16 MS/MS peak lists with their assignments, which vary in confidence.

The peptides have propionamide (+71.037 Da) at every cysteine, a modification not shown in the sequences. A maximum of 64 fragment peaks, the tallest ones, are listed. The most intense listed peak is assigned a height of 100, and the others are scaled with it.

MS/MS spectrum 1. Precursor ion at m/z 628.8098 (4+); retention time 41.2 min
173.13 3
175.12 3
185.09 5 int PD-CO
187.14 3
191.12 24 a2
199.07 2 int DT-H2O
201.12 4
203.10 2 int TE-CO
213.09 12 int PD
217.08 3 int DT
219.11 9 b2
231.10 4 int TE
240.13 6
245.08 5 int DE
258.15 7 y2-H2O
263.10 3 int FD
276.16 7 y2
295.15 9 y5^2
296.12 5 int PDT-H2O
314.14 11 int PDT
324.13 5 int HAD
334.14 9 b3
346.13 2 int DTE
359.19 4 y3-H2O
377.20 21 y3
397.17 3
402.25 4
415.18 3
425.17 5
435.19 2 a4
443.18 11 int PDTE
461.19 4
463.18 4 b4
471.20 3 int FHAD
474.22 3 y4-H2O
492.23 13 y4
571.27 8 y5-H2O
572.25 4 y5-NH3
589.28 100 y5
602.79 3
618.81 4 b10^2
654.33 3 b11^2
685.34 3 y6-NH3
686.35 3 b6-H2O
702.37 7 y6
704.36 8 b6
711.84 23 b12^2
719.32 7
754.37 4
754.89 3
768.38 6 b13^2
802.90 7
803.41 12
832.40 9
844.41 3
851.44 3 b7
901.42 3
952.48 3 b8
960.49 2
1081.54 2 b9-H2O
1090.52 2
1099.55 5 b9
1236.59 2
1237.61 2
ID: AFDEKLFTFHADICTLPDTEK
P(correct): 0.99
Other possibilities: none in contention
Error: +4.3 ppm
Protein match: Albumin (ALB, P02769)

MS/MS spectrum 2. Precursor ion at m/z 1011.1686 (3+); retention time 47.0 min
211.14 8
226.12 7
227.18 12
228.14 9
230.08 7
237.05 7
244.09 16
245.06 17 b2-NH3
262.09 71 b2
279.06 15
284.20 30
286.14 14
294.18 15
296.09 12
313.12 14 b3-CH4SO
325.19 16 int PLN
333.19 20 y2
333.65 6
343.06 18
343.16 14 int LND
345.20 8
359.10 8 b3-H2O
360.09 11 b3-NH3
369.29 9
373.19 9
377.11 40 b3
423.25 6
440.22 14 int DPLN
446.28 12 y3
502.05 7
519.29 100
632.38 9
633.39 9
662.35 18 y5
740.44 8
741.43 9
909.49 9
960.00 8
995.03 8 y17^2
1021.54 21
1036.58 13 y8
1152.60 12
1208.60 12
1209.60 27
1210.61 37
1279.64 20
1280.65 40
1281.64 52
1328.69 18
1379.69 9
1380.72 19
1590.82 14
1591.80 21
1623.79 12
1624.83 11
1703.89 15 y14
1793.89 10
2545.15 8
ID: NM(ox)DPLNDNIATLLHQSSDKFVSELWK
P(correct): 0.90
Other possibilities: none in contention
Error: +2.7 ppm
Protein match: Myosin-9 (MYH9, P35579)

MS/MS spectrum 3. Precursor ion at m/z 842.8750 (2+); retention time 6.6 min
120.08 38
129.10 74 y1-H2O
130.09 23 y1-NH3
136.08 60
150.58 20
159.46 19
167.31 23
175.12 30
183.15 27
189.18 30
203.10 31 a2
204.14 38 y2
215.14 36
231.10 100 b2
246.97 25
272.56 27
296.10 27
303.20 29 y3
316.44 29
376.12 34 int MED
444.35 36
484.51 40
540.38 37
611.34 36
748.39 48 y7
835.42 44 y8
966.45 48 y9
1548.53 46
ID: TEMEDLMSSKDDVGK
P(correct): 0.90
Other possibilities: none in contention
Error: +1.4 ppm
Protein match: Myosin-9 (MYH9, P35579)

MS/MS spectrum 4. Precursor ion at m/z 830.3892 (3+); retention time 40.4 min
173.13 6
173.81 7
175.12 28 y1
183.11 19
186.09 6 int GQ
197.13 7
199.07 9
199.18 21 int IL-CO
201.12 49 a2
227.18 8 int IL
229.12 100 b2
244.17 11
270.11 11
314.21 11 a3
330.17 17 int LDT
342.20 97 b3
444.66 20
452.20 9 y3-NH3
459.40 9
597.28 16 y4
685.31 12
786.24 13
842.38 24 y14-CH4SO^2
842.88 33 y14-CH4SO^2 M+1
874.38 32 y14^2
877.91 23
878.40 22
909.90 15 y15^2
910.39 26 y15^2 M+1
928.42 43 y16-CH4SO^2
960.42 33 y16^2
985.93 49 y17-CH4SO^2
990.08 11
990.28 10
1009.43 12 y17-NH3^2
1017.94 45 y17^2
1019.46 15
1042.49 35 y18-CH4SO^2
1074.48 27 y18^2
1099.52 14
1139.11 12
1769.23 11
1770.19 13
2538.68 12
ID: LDILDTAGQEEFGAM(ox)REQYMR
P(correct): 0.85
Other possibilities: LDILDTAGQEEFGAMREQYM(ox)R - 0.05
Positional isomers that this scan does not fully resolve.
Error: +3.8 ppm

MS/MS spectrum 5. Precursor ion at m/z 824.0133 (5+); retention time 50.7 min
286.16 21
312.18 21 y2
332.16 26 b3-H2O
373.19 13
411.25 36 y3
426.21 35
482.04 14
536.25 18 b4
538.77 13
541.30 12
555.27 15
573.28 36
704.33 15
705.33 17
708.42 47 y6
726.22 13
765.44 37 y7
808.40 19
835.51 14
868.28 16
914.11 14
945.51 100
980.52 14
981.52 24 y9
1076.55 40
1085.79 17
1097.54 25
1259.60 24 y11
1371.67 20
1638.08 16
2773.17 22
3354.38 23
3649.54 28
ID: YSVWIGGSILASLSTFQQM(ox)WISKQEYDESGPSIVHR
P(correct): 0.60
Other possibilities: none in contention

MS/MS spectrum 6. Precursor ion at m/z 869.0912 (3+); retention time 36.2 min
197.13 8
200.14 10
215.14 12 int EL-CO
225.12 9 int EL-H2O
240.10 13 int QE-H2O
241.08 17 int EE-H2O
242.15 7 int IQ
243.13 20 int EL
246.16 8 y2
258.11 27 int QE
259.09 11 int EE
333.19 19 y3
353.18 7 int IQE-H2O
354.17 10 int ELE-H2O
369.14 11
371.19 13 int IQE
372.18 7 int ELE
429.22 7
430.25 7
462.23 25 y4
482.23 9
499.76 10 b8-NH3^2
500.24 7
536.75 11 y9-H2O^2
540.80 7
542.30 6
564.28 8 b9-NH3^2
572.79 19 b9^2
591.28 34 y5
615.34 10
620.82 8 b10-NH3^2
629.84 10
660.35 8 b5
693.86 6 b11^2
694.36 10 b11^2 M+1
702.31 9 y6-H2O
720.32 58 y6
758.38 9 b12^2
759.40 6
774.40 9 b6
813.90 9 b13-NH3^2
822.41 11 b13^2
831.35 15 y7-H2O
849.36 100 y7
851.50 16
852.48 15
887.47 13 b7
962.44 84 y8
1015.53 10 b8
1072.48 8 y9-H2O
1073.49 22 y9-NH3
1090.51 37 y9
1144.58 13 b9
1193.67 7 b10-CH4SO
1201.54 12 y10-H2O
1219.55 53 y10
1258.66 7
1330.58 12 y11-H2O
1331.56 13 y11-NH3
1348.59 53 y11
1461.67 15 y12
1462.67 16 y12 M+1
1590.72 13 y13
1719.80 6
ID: KKM(ox)QQNIQELEEQLEEEESAR
P(correct): 0.99
Other possibilities: none in contention
Error: +6.9 ppm
Protein match: Myosin-9 (MYH9, P35579)

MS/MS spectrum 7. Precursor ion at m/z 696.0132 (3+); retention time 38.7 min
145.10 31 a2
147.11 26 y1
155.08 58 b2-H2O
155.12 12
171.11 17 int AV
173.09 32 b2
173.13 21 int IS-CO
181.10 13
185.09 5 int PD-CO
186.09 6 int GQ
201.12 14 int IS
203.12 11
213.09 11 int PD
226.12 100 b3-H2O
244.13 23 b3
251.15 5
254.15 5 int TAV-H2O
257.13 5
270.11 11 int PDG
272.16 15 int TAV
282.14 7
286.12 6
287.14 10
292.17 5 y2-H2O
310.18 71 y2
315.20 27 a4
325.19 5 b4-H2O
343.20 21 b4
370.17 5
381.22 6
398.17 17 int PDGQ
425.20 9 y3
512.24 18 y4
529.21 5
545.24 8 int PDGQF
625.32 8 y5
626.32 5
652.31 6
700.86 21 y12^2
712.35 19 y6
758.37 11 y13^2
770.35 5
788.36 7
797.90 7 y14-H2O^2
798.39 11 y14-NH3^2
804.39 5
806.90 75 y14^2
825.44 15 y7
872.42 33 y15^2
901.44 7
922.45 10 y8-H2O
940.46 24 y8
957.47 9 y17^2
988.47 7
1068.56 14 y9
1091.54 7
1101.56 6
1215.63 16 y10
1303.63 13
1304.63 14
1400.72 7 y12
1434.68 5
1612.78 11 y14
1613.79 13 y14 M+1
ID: ATAVMPDGQFKDISLSDYK
P(correct): 0.99
Other possibilities: none in contention
Error: +4.3 ppm
Protein match: Peroxiredoxin-1 (PRDX1, Q06830)

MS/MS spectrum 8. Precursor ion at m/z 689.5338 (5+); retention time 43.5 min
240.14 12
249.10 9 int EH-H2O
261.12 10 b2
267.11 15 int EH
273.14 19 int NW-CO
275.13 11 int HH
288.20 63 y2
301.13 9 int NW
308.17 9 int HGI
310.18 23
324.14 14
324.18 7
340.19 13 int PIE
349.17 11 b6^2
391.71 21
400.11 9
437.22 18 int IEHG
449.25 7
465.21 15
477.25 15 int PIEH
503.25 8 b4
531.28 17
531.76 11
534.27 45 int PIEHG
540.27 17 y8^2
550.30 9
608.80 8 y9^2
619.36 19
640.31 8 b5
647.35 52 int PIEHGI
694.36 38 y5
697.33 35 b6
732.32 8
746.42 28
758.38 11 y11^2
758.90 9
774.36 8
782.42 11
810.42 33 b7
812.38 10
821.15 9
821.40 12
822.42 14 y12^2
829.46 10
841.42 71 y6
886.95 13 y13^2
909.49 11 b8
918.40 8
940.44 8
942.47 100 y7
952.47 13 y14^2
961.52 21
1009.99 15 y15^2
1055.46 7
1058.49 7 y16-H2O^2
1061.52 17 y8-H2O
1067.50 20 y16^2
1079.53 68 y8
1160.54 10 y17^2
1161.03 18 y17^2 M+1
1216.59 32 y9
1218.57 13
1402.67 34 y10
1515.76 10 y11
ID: YPIEHGIVTNWDDMEKIWHHTFYNELR
P(correct): 0.99
Other possibilities: none in contention
Error: +3.9 ppm

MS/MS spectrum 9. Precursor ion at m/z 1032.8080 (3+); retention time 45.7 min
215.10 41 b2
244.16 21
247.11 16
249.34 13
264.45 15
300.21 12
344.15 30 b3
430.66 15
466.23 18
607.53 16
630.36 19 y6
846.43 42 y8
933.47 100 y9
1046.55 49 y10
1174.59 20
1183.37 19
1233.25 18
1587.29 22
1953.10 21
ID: VDEFPLCGHMVSDEYEQLSSEALEAAR
P(correct): 0.90
Other possibilities: none in contention
Error: +5.5 ppm
Protein match: Large ribosomal subunit protein uL16 (RPL10, P27635)

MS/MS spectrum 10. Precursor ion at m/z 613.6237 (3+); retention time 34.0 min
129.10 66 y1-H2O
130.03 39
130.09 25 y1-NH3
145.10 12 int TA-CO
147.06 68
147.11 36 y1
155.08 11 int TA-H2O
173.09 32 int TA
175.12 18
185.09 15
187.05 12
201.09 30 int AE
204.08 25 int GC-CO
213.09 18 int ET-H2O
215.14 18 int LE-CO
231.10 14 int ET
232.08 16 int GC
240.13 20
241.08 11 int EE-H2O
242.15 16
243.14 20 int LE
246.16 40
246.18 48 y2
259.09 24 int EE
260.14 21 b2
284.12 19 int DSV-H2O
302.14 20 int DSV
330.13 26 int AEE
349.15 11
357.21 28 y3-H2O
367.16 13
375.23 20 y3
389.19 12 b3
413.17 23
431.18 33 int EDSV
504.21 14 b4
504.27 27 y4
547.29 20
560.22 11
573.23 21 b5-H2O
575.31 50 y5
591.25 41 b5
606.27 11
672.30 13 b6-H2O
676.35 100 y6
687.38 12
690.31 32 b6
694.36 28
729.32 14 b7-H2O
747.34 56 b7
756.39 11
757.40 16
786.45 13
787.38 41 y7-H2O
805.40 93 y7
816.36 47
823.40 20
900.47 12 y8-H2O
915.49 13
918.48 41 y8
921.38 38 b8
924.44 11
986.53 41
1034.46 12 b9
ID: KMEDSVGCLETAEEVK
P(correct): 0.99
Other possibilities: none in contention
Error: +3.0 ppm
Protein match: Myosin-9 (MYH9, P35579)

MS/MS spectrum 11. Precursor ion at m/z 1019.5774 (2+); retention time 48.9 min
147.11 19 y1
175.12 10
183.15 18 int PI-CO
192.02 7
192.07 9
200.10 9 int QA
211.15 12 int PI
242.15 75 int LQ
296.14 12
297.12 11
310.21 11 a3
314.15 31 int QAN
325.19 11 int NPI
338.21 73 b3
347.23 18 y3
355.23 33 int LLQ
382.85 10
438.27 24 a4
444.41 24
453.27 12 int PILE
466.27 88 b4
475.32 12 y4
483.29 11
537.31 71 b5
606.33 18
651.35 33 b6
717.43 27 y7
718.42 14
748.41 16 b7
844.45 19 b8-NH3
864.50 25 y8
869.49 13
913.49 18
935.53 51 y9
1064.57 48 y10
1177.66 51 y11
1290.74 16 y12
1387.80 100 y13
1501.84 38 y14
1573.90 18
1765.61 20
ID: (pyro)-QLLQANPILEAFGNAKTVK
P(correct): 0.99
Other possibilities: none in contention
Error: +7.0 ppm

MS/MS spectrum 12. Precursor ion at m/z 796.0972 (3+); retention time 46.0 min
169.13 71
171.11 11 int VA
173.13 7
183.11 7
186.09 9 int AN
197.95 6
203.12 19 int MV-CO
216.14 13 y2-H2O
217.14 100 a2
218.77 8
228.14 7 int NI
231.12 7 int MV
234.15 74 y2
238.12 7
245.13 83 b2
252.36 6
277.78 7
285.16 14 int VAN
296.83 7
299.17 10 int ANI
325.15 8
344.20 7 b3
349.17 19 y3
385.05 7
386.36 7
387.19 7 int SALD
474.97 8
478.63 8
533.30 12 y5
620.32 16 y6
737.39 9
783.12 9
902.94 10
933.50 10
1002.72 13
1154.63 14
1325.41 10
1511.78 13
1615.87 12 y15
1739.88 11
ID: IMVANIEEVLQRGEALSALDSK
P(correct): 0.90
Other possibilities: none in contention
Error: +5.2 ppm
Protein match: Vesicle-trafficking protein SEC22b (SEC22B, O75396)

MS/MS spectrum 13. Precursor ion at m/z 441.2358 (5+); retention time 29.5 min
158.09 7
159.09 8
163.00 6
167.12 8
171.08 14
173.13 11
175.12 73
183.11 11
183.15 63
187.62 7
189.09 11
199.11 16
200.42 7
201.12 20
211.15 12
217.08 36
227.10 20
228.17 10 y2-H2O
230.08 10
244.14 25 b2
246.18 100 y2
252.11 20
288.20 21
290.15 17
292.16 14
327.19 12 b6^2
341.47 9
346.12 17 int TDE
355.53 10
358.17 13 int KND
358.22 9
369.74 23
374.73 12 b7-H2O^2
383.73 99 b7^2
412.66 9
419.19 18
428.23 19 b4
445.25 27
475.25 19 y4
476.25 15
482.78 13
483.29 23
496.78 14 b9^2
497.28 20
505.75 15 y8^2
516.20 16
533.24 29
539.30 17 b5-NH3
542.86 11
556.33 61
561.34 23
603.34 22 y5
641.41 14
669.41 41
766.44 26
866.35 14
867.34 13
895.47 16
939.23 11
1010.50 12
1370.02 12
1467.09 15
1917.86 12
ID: RSPSKPLPEVTDEYKNDVK
P(correct): 0.99
Other possibilities: none in contention
Error: +4.4 ppm
Protein match: Lupus La protein (SSB, P05455)

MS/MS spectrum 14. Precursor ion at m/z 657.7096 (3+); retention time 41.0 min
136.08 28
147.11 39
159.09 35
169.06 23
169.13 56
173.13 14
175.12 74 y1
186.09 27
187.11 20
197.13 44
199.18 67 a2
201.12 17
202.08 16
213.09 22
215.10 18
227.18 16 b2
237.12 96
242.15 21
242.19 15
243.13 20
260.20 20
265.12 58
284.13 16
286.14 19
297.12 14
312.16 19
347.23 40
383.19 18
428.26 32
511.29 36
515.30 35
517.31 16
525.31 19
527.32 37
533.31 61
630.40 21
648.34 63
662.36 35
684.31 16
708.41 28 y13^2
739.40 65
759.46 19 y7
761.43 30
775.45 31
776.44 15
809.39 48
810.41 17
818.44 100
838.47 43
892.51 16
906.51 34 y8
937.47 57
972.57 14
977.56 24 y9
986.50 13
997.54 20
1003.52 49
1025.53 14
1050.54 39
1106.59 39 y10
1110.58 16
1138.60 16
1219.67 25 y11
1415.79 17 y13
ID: LLQSNPVLEAFGNAKTLR
P(correct): 0.60
Other possibilities: LLQSNPVLEAFGNAKTIR - 0.30
The sequence fits with Ile and with Leu.

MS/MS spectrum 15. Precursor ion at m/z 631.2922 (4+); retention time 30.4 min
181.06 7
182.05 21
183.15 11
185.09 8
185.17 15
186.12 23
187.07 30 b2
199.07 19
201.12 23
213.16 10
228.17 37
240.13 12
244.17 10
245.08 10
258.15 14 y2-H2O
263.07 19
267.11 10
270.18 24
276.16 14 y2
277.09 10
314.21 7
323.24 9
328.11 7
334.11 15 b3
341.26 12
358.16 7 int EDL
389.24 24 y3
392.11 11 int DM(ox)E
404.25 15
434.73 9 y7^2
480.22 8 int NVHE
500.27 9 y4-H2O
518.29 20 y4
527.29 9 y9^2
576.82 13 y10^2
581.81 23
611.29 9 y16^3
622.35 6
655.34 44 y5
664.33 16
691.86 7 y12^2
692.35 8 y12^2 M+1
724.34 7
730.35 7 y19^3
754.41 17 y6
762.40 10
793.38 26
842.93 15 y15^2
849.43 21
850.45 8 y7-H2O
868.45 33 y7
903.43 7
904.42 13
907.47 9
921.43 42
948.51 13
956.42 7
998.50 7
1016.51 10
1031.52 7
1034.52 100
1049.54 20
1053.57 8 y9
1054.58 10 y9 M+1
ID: ADM(ox)EDLM(ox)SSKDDVGKNVHELEK
P(correct): 0.99
Other possibilities: none in contention
Error: +3.4 ppm
Protein match: Myosin-10 (MYH10, P35580)

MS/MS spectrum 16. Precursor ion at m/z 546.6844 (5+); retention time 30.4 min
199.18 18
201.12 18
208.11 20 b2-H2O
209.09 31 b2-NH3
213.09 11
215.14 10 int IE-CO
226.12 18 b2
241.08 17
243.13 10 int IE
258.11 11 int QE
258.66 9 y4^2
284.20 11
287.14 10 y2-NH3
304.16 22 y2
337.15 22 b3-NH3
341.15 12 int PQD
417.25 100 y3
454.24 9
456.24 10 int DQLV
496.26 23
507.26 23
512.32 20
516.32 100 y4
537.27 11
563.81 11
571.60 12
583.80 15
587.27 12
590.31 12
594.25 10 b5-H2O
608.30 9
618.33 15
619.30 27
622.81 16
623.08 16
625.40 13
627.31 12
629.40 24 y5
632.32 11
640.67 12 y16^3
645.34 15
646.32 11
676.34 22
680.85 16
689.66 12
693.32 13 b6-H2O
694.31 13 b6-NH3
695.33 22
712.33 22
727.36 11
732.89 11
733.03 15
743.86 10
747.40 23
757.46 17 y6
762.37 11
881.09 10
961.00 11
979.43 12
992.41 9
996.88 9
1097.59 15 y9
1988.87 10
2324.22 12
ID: QPQEEVVHEDQGKKPQDQLVIER
P(correct): 0.90
Other possibilities: none in contention
Error: +2.8 ppm
Protein match: LIM domain only protein 7 (LMO7, Q8WWI1)

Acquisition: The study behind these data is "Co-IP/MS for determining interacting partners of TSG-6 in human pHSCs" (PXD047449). This one is from Homo sapiens. The sample: material: primary hepatic stellate cells; treatment: vehicle (PBS); time: 1 h; extract: anti-His tag co-immunoprecipitation. Digestion protease: trypsin. Fragmentation: HCD; instrument: Orbitrap Fusion.